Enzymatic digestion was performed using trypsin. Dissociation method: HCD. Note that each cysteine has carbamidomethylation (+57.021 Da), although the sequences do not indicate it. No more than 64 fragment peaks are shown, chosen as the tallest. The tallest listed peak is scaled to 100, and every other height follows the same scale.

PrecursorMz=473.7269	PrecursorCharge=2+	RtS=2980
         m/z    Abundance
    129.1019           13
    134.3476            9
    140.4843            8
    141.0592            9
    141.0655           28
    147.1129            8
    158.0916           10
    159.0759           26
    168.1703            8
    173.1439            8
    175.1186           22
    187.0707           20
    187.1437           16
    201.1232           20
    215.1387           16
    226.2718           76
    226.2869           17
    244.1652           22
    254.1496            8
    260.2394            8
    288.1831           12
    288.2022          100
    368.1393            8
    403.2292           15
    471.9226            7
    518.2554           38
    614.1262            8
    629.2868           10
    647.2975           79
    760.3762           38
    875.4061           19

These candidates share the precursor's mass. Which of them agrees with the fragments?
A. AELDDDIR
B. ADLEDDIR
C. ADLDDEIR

Option: B; peptide: ADLEDDIR.

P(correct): 99%
Labelled peaks: 288.2022 -> y2, 647.2975 -> y5, 760.3762 -> y6, 518.2554 -> y4, 159.0759 -> a2, 175.1186 -> y1, 187.0707 -> b2, 875.4061 -> y7, 403.2292 -> y3, 158.0916 -> y1-NH3, 629.2868 -> y5-H2O